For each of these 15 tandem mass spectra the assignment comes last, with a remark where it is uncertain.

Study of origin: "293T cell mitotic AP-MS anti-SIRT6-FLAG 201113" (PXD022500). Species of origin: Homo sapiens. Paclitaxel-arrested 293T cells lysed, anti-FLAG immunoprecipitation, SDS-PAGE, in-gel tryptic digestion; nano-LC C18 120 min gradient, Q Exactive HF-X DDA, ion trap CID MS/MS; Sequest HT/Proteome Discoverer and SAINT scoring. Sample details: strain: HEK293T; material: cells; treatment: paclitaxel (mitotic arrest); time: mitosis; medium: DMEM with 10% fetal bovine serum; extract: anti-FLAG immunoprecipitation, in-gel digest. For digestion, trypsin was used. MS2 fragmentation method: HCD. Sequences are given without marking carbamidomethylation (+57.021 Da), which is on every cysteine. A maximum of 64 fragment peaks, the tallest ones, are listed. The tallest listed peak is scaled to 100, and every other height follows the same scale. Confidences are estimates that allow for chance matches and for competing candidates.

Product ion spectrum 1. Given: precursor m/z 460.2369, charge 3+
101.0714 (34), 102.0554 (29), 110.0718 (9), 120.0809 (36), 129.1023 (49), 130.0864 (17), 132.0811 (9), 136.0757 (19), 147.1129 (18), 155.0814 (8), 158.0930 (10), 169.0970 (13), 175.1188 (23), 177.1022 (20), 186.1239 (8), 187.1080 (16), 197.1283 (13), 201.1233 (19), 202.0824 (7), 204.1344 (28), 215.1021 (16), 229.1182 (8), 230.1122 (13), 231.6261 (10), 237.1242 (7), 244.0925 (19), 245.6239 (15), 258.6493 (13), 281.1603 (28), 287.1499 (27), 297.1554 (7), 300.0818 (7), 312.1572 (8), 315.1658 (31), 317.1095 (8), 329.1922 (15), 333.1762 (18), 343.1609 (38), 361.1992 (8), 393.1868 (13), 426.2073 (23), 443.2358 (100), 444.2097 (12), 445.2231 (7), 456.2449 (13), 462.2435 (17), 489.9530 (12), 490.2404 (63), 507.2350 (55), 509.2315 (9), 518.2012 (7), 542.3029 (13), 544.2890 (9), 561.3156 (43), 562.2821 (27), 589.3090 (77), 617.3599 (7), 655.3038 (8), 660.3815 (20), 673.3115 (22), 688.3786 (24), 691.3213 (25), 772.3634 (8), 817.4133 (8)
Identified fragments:
147.1129 y1 +K
204.1344 y2 +G
333.1762 y3 +E
562.2821 y5 +TQ
691.3213 y6 +E
361.1992 b3 +GFR
490.2404 b4 +E
245.6239 b4++
589.3090 b5 +V
688.3786 b6 +V
817.4133 b7 +E
129.1023 y1-H2O
130.0864 y1-NH3
186.1239 y2-H2O
187.1080 y2-NH3
315.1658 y3-H2O
444.2097 y4-NH3
673.3115 y6-H2O
177.1022 a2
462.2435 a4
561.3156 a5
660.3815 a6
101.0714 Q immonium
102.0554 E immonium
120.0809 F immonium
Proposed sequence: GFREVVETQEGK
Est. probability: 0.99
Alternative assignments: none in contention
Molecular formula: C59H95N17O21 | Monoisotopic mass: 1377.6888 Da | Protein: Large ribosomal subunit protein mL66 (MRPS18A, Q9NVS2) | Protein positions: 34-45 | Order not fixed by the main ion series: G1-R3, T8-Q9

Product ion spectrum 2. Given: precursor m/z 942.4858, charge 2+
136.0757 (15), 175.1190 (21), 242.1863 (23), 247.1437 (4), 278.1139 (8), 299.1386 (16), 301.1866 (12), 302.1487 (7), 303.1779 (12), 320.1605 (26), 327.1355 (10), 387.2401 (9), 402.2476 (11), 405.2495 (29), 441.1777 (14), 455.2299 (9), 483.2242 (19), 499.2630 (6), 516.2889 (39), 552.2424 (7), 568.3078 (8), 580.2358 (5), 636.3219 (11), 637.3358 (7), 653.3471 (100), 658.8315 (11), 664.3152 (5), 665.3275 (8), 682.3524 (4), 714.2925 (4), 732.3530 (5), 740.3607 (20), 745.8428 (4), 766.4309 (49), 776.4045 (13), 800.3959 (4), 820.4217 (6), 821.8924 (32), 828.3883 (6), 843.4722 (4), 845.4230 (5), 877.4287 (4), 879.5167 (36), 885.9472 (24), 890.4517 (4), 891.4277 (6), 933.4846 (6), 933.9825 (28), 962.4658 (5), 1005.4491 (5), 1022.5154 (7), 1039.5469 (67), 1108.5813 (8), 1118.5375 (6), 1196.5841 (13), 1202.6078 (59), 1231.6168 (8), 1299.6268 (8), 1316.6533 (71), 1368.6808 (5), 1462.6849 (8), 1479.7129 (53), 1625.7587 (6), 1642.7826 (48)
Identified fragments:
175.1190 y1 +R
303.1779 y2 +Q
402.2476 y3 +V
516.2889 y4 +N
653.3471 y5 +H
766.4309 y6 +I
879.5167 y7 +L
1039.5469 y8 +C
1202.6078 y9 +Y
1316.6533 y10 +N
658.8315 y10++
1479.7129 y11 +Y
740.3607 y11++
1642.7826 y12 +Y
821.8924 y12++
885.9472 y13++ +K
242.1863 b2 +IK
405.2495 b3 +Y
568.3078 b4 +Y
682.3524 b5 +N
845.4230 b6 +Y
1005.4491 b7 +C
1118.5375 b8 +L
1231.6168 b9 +I
1368.6808 b10 +H
499.2630 y4-NH3
636.3219 y5-NH3
1022.5154 y8-NH3
1299.6268 y10-NH3
1462.6849 y11-NH3
1625.7587 y12-NH3
877.4287 y13-NH3++
387.2401 b3-H2O
665.3275 b5-NH3
828.3883 b6-NH3
933.4846 prec-H2O++
278.1139 int YN
299.1386 int YY-CO
327.1355 int YY
441.1777 int YYN
455.2299 int KYY
136.0757 Y immonium
Proposed sequence: IKYYNYCLIHNVQR
Est. probability: 0.99
Alternative assignments: none in contention
Molecular formula: C86H130N24O22S | Monoisotopic mass: 1882.9512 Da | Protein: Peptidyl-prolyl cis-trans isomerase-like 4 (PPIL4, Q8WUA2) | Protein positions: 34-47 | Order not fixed by the main ion series: none

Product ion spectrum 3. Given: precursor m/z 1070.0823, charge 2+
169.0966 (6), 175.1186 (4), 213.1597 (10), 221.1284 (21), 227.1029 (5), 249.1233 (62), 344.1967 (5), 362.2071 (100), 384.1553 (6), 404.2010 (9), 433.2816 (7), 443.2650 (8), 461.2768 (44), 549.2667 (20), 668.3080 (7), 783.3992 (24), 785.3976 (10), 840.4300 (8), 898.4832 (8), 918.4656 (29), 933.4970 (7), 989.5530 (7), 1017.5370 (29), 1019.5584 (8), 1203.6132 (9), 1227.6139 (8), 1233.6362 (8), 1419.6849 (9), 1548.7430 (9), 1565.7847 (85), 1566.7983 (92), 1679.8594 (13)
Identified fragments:
549.2667 y4
785.3976 y6 +HV
898.4832 y7 +L
1565.7847 y13
783.3992 y13++
1019.5584 y17++
249.1233 b2 +TF
362.2071 b3 +L
461.2768 b4 +V
1548.7430 y13-NH3
344.1967 b3-H2O
443.2650 b4-H2O
221.1284 a2
433.2816 a4
213.1597 int LV
227.1029 int PE
1566.7983 y13 isotope
Proposed sequence: TFLVIPELAQELHVWTDK
Est. probability: 0.90
Alternative assignments: none in contention
Molecular formula: C101H155N23O28 | Monoisotopic mass: 2138.1412 Da | Protein: Cytosolic purine 5'-nucleotidase (NT5C2, P49902) | Protein positions: 368-385 | Order not fixed by the main ion series: P6-E11, H13-V14, W15-K18

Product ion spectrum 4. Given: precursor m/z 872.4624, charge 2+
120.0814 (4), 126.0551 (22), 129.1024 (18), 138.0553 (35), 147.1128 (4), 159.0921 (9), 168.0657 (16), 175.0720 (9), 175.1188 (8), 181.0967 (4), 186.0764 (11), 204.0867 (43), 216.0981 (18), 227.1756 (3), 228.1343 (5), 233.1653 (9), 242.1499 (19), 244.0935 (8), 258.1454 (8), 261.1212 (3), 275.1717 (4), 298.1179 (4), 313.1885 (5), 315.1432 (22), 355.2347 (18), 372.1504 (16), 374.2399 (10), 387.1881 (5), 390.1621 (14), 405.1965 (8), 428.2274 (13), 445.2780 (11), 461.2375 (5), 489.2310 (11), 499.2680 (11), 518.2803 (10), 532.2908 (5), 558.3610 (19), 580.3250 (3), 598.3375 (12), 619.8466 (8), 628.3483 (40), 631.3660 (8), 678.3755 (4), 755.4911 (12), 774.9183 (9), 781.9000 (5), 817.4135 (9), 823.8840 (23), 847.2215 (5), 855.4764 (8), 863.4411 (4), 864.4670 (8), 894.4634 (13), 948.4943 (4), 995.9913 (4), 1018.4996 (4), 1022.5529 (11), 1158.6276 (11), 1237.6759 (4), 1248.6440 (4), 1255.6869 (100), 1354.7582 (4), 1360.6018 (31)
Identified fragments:
147.1128 y1 +K
948.4943 y8
1158.6276 y10 +PI
1255.6869 y11 +P
628.3483 y11++
1354.7582 y12 +V
175.0720 b2 +SS
390.1621 b4 +SQ
489.2310 b5 +V
129.1024 y1-H2O
1237.6759 y11-H2O
244.0935 b3-H2O
372.1504 b4-H2O
461.2375 a5
355.2347 int ILQ
Proposed sequence: SSSQVPPILQETDKSK
Est. probability: 0.90
Alternative assignments: none in contention
Molecular formula: C74H126N20O28 | Monoisotopic mass: 1742.9050 Da | Protein: Protein LYRIC (MTDH, Q86UE4) | Protein positions: 532-547 | Order not fixed by the main ion series: S3-Q4, P7-I8, L9-S15

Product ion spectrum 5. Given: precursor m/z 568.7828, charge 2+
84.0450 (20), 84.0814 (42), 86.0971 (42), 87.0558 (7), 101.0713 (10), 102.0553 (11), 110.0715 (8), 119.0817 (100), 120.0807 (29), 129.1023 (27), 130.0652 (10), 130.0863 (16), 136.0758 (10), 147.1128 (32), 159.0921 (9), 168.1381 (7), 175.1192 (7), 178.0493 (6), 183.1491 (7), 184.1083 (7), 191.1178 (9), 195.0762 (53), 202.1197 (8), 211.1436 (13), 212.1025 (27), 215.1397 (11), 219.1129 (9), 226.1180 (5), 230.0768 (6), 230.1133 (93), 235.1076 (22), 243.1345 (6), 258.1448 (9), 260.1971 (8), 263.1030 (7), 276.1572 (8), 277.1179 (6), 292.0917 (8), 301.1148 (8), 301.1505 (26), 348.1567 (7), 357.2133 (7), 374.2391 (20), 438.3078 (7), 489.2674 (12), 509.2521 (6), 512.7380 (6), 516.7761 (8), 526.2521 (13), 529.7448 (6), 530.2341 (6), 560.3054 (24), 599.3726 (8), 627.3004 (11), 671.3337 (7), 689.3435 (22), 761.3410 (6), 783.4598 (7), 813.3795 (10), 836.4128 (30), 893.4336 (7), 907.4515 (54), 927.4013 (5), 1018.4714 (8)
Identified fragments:
147.1128 y1 +K
260.1971 y2 +L
374.2391 y3 +N
489.2674 y4 +D
560.3054 y5 +A
689.3435 y6 +E
836.4128 y7 +F
907.4515 y8 +A
230.1133 b2 +TQ
301.1505 b3 +A
129.1023 y1-H2O
130.0863 y1-NH3
357.2133 y3-NH3
671.3337 y6-H2O
509.2521 y9-H2O++
212.1025 b2-H2O
202.1197 a2
191.1178 int AF-CO
219.1129 int AF
230.0768 int DN
277.1179 int FE
301.1148 int ADN
348.1567 int AFE
84.0450 E-H2O immonium
84.0814 K-NH3 immonium
86.0971 L/I immonium
87.0558 N immonium
101.0713 Q immonium
102.0553 E immonium
120.0807 F immonium
Proposed sequence: TQAFEADNLK
Est. probability: 0.99
Alternative assignments: none in contention
Molecular formula: C49H77N13O18 | Monoisotopic mass: 1135.5510 Da | Protein: Rho-associated protein kinase 1 (ROCK1, Q13464) | Protein positions: 792-801 | Order not fixed by the main ion series: T1-Q2

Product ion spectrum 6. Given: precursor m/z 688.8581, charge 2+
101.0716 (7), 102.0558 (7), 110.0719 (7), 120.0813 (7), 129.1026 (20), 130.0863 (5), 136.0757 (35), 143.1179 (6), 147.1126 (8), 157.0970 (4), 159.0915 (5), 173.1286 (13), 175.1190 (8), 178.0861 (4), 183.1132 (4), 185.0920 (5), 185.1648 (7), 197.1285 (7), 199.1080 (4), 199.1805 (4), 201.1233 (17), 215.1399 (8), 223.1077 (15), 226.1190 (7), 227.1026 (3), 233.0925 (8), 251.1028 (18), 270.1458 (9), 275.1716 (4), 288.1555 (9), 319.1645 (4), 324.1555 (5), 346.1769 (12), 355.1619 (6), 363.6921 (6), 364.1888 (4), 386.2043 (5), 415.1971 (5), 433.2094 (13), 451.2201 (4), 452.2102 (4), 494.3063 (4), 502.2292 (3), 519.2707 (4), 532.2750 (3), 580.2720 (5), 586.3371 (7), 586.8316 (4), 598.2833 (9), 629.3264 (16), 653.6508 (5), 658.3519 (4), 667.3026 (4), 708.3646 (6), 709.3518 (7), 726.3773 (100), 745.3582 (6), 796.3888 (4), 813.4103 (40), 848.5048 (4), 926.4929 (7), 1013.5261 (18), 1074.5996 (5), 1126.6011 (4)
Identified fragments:
147.1126 y1 +K
275.1716 y2 +Q
532.2750 y4 +EQ
629.3264 y5 +P
726.3773 y6 +P
363.6921 y6++
813.4103 y7 +S
926.4929 y8 +L
1013.5261 y9 +S
1126.6011 y10 +I
251.1028 b2 +YS
364.1888 b3 +I
451.2201 b4 +S
129.1026 y1-H2O
130.0863 y1-NH3
386.2043 y3-NH3
708.3646 y6-H2O
709.3518 y6-NH3
796.3888 y7-NH3
233.0925 b2-H2O
346.1769 b3-H2O
433.2094 b4-H2O
223.1077 a2
157.0970 int SP-CO
173.1286 int SI-CO
183.1132 int SI-H2O
185.0920 int SP
199.1080 int PE-CO
201.1233 int SI
227.1026 int PE
270.1458 int SIS-H2O
288.1555 int SIS
324.1555 int PPE
355.1619 int PEQ
580.2720 int PPEQQ
101.0716 Q immonium
102.0558 E immonium
136.0757 Y immonium
Proposed sequence: YSISLSPPEQQK
Est. probability: 0.99
Alternative assignments: none in contention
Molecular formula: C61H97N15O21 | Monoisotopic mass: 1375.6983 Da | Protein: Arf-GAP with coiled-coil, ANK repeat and PH domain-containing protein 2 (ACAP2, Q15057) | Protein positions: 516-527 | Order not fixed by the main ion series: Y1-S2, E9-Q10

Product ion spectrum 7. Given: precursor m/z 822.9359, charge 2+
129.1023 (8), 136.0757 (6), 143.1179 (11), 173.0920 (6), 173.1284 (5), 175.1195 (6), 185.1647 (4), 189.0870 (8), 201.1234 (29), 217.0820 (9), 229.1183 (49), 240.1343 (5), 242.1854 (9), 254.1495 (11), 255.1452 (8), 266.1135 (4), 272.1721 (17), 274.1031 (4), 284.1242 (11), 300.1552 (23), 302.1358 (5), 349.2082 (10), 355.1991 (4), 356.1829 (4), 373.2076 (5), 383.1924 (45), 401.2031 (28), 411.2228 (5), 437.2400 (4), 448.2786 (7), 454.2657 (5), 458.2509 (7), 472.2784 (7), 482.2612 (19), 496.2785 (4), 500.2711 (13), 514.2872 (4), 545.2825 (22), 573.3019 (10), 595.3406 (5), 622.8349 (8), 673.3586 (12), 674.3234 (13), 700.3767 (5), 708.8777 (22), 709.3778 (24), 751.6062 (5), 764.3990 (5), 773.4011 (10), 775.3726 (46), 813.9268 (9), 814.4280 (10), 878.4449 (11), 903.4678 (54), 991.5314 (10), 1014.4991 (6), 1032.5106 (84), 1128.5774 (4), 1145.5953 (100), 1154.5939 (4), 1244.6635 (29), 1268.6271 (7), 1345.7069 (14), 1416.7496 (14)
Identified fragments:
175.1195 y1 +R
272.1721 y2 +P
458.2509 y3 +W
545.2825 y4 +S
674.3234 y5 +E
775.3726 y6 +T
903.4678 y7 +K
1032.5106 y8 +E
1145.5953 y9 +I
573.3019 y9++
1244.6635 y10 +V
622.8349 y10++
1345.7069 y11 +T
673.3586 y11++
1416.7496 y12 +A
708.8777 y12++
773.4011 y13++ +E
229.1183 b2 +VE
300.1552 b3 +A
401.2031 b4 +T
500.2711 b5 +V
255.1452 y2-NH3
1014.4991 y8-H2O
1128.5774 y9-NH3
764.3990 y13-H2O++
383.1924 b4-H2O
482.2612 b5-H2O
595.3406 b6-H2O
201.1234 a2
373.2076 a4
472.2784 a5
813.9268 prec-H2O++
173.0920 int AT
189.0870 int ES-CO
217.0820 int ES
284.1242 int EAT-H2O
302.1358 int EAT
709.3778 y12++ isotope
814.4280 prec-H2O++ isotope
Proposed sequence: VEATVIEKTESWPR
Est. probability: 0.99
Alternative assignments: none in contention
Molecular formula: C73H117N19O24 | Monoisotopic mass: 1643.8519 Da | Protein: Large ribosomal subunit protein bL21m (MRPL21, Q7Z2W9) | Protein positions: 156-169 | Order not fixed by the main ion series: none

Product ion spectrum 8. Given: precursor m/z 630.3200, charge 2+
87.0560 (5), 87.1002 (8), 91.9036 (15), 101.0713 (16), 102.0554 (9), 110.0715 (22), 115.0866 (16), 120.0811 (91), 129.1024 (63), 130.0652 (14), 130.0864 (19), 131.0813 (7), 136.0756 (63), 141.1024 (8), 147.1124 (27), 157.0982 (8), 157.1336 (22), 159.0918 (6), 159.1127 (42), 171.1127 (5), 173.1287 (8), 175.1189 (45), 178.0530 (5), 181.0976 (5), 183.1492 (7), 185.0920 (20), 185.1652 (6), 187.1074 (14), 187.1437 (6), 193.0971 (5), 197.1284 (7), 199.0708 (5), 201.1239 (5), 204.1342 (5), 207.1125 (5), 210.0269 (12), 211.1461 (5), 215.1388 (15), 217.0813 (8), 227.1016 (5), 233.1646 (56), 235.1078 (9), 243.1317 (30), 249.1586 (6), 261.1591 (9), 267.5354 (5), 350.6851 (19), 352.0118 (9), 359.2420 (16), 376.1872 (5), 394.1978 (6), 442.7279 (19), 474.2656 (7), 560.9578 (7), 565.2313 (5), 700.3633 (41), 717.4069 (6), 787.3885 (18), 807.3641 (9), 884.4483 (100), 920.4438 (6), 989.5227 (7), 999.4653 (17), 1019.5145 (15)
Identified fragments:
175.1189 y1 +R
359.2420 y3 +IA
474.2656 y4 +D
700.3633 y6 +PE
350.6851 y6++
787.3885 y7 +S
394.1978 y7++
884.4483 y8 +P
442.7279 y8++
999.4653 y9 +D
261.1591 b2 +IF
376.1872 b3 +D
233.1646 a2
157.0982 int PS-CO
185.0920 int PS
227.1016 int PE
102.0554 E immonium
120.0811 F immonium
Proposed sequence: IFDPSPEDIAR
Est. probability: 0.99
Alternative assignments: none in contention
Molecular formula: C56H86N14O19 | Monoisotopic mass: 1258.6194 Da | Protein: GTP-binding protein 8 (GTPBP8, Q8N3Z3) | Protein positions: 70-80 | Order not fixed by the main ion series: I1-F2, P6-E7, I9-A10

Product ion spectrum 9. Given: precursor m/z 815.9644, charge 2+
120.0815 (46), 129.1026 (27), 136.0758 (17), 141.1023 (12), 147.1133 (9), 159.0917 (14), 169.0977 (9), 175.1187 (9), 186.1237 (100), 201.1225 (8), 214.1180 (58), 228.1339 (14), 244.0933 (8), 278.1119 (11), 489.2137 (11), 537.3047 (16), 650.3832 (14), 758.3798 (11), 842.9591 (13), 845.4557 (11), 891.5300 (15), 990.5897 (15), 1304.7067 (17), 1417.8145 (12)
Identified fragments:
147.1133 y1 +K
537.3047 y4 +NYI
650.3832 y5 +I
891.5300 y7 +QI
990.5897 y8 +V
1304.7067 y11 +DQA
1417.8145 y12 +L
214.1180 b2 +NV
129.1026 y1-H2O
186.1237 a2
228.1339 int VQ
244.0933 int DQ
278.1119 int NY
136.0758 Y immonium
Proposed sequence: NVLDQAVQIINYIK
Est. probability: 0.99
Alternative assignments: none in contention
Molecular formula: C74H123N19O22 | Monoisotopic mass: 1629.9090 Da | Protein: Zinc finger BED domain-containing protein 5 (ZBED5, Q49AG3) | Protein positions: 390-403 | Order not fixed by the main ion series: N1-V2, D4-A6, Q8-I9, N11-I13

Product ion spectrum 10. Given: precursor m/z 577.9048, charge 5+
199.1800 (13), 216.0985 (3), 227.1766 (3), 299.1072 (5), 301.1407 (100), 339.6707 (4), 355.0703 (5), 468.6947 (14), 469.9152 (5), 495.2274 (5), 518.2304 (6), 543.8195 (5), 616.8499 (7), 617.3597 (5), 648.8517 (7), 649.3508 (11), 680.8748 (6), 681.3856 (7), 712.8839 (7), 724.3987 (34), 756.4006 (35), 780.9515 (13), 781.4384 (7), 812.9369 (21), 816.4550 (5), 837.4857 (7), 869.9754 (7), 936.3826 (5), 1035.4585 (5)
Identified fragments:
648.8517 y11++
712.8839 y12++ +Q
756.4006 y13++ +S
812.9369 y14++ +L
936.3826 b7
468.6947 b7++
1035.4585 b8 +V
518.2304 b8++
616.8499 y11-CH4SO++
724.3987 y13-CH4SO++
649.3508 y11++ isotope
Proposed sequence: HKYNYDDVLLLSQFIRPHGGM(+15.99)LPR
Est. probability: 0.90
Alternative assignments: none in contention
Molecular formula: C131H201N37O35S | Monoisotopic mass: 2884.4807 Da | Protein: Large ribosomal subunit protein mL66 (MRPS18A, Q9NVS2) | Protein positions: 79-102 | Order not fixed by the main ion series: H1-D7, F14-R24

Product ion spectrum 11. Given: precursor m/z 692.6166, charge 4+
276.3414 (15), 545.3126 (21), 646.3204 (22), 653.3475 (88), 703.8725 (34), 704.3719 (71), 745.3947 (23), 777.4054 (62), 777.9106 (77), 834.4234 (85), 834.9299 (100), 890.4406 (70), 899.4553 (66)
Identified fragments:
545.3126 y9++
653.3475 y11++ +SE
703.8725 y12++ +T
777.4054 y13++ +F
834.4234 y14++ +N
646.3204 b6
745.3947 b7 +V
890.4406 y15-NH3++
777.9106 y13++ isotope
834.9299 y14++ isotope
Proposed sequence: VGVQDFVLLENFTSEAAFIENLRR
Est. probability: 0.90
Alternative assignments: none in contention
Molecular formula: C125H195N33O38 | Monoisotopic mass: 2766.4341 Da | Protein: Unconventional myosin-Ic (MYO1C, O00159) | Protein positions: 46-69 | Order not fixed by the main ion series: V1-F6, L8-E10, S14-E15, A16-R24

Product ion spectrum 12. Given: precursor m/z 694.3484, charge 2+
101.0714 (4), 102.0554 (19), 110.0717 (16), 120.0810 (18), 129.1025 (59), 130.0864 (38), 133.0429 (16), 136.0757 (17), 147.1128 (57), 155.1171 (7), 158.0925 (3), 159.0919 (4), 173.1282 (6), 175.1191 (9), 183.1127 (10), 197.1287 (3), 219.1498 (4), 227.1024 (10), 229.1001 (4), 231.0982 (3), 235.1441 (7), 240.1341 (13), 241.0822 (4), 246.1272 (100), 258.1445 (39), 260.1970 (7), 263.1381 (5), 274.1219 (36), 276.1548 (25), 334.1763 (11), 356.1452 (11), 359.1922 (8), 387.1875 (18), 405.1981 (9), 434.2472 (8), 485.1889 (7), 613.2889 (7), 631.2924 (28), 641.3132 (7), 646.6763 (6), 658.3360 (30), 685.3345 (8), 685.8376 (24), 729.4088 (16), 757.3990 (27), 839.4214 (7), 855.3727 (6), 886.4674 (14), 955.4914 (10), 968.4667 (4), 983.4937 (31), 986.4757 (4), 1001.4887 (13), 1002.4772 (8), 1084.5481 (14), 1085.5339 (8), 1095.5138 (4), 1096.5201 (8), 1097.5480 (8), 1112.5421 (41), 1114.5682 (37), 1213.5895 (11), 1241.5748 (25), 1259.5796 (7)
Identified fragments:
147.1128 y1 +K
276.1548 y2 +E
405.1981 y3 +E
631.2924 y5 +PE
886.4674 y7 +RV
1001.4887 y8 +D
1114.5682 y9 +L
274.1219 b2 +CL
658.3360 b5 +LDR
757.3990 b6 +V
983.4937 b8 +PE
1112.5421 b9 +E
1241.5748 b10 +E
129.1025 y1-H2O
130.0864 y1-NH3
258.1445 y2-H2O
387.1875 y3-H2O
613.2889 y5-H2O
1097.5480 y9-NH3
641.3132 b5-NH3
1095.5138 b9-NH3
133.0429 a1
246.1272 a2
729.4088 a6
1084.5481 a9
1213.5895 a10
685.3345 prec-H2O++
685.8376 prec-NH3++
197.1287 int VP
227.1024 int PE
356.1452 int PEE
485.1889 int PEEE
102.0554 E immonium
Proposed sequence: CLLDRVPEEEK
Est. probability: 0.99
Alternative assignments: none in contention
Molecular formula: C58H98N16O21S | Monoisotopic mass: 1386.6813 Da | Protein: Protein arginine N-methyltransferase 5 (PRMT5, O14744) | Protein positions: 344-354 | Order not fixed by the main ion series: C1-L2, P7-E8

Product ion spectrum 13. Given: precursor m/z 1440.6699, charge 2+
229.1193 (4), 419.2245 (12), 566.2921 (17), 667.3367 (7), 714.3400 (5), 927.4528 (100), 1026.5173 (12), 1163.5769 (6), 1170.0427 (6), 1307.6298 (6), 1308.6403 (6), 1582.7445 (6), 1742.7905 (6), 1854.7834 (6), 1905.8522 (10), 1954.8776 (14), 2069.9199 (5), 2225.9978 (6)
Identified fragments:
419.2245 y5
566.2921 y6 +F
667.3367 y7 +T
927.4528 y9 +PY
229.1193 b2 +VE
Proposed sequence: VEAEDVGVYYCANLQELPYTFGGGTK
Est. probability: 0.60
Alternative assignments: none in contention

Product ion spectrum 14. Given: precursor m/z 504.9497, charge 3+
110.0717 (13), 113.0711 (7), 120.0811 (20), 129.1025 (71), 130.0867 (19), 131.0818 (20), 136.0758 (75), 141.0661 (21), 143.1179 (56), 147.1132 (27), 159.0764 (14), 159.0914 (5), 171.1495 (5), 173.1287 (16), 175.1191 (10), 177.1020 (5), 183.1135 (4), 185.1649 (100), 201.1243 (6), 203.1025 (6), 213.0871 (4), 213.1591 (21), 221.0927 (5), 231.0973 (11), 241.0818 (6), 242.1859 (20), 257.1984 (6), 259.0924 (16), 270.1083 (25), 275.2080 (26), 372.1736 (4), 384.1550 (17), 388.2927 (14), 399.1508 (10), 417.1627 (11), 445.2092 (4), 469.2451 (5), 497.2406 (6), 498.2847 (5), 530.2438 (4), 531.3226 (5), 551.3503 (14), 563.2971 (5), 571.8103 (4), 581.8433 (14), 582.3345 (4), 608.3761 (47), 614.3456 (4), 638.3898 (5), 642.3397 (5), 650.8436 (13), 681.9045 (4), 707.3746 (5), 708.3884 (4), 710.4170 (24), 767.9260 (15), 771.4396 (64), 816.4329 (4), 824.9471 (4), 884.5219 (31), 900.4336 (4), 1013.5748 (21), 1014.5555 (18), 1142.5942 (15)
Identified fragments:
147.1132 y1 +K
275.2080 y2 +K
388.2927 y3 +L
551.3503 y4 +Y
608.3761 y5 +G
771.4396 y6 +Y
884.5219 y7 +L
1013.5748 y8 +E
1142.5942 y9 +E
571.8103 y9++
650.8436 y11++ +GT
707.3746 y12++ +L
213.1591 b2 +VL
129.1025 y1-H2O
130.0867 y1-NH3
257.1984 y2-H2O
498.2847 y8-H2O++
563.2971 y9-NH3++
642.3397 y11-NH3++
185.1649 a2
242.1859 a3
131.0818 int GT-CO
141.0661 int GT-H2O
159.0764 int GT
203.1025 int TE-CO
213.0871 int TE-H2O
221.0927 int YG
231.0973 int TE
241.0818 int EE-H2O
259.0924 int EE
372.1736 int EEL
384.1550 int YGY
417.1627 int GTEE
497.2406 int LYGY
136.0758 Y immonium
Proposed sequence: VLGTEELYGYLKK
Est. probability: 0.99
Alternative assignments: none in contention
Molecular formula: C71H113N15O21 | Monoisotopic mass: 1511.8235 Da | Protein: Casein kinase II subunit alpha' (CSNK2A2, P19784) | Protein positions: 249-261 | Order not fixed by the main ion series: G3-T4

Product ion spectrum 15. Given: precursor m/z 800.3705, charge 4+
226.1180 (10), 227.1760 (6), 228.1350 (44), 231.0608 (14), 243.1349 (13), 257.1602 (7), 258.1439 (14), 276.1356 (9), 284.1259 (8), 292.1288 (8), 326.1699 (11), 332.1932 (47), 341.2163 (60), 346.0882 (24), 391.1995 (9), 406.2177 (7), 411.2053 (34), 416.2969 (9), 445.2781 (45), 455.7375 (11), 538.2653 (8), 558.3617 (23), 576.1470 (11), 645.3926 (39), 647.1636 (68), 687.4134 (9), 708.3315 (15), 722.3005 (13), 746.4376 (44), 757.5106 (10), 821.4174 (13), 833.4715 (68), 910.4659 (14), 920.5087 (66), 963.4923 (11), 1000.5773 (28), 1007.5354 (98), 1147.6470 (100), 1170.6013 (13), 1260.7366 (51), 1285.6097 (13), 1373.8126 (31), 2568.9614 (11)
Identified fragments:
332.1932 y3 +GQK
445.2781 y4 +L
558.3617 y5 +L
645.3926 y6 +S
746.4376 y7 +T
833.4715 y8 +S
920.5087 y9 +S
1007.5354 y10 +S
1170.6013 y11 +Y
276.1356 b3 +FAG
538.2653 b5 +YV
910.4659 b9
257.1602 y2-H2O
258.1439 y2-NH3
708.3315 b7-H2O
821.4174 b8-H2O
963.4923 b10-H2O
227.1760 int LL
231.0608 int DD
243.1349 int EL
292.1288 int AGY
346.0882 int DDD
391.1995 int AGYV
Proposed sequence: FAGYVTSIAATELEDDDDDYSSSTSLLGQK
Est. probability: 0.90
Alternative assignments: none in contention
Molecular formula: C137H208N32O56 | Monoisotopic mass: 3197.4412 Da | Protein: Splicing factor 3B subunit 1 (SF3B1, O75533) | Protein positions: 51-80 | Order not fixed by the main ion series: F1-G3, Y4-V5, T6-A9, A10-D19, G28-K30